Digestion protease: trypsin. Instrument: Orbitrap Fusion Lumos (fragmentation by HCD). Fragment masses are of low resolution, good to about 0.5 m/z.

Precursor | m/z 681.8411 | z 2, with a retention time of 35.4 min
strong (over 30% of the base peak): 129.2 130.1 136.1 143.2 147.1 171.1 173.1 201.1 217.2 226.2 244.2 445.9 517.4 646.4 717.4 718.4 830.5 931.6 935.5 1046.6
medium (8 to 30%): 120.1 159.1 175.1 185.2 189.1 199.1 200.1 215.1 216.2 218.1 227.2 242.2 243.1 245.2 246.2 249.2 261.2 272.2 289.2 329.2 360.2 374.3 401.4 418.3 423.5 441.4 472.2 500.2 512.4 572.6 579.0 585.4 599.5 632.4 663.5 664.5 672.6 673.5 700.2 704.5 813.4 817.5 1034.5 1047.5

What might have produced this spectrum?
STQDTLAEVEAAK
Reliability: high

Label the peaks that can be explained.
129.2 -> y1-H2O+ | 147.1 -> y1+ | 171.1 -> b2-H2O+ | 189.1 -> b2+ | 200.1 -> y2-H2O+ | 218.1 -> y2+ | 272.2 -> y3-NH3+ | 289.2 -> y3+ or a3+ | 418.3 -> y4+ | 517.4 -> y5+ | 646.4 -> y6+ | 717.4 -> y7+ | 718.4 -> y7+ isotope | 813.4 -> y8-NH3+ | 830.5 -> y8+ | 931.6 -> y9+ | 1046.6 -> y10+ | 1047.5 -> y10+ isotope

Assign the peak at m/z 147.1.
The annotation at m/z 147.1 is y1+, which stands for the last residue (K), charge 1+.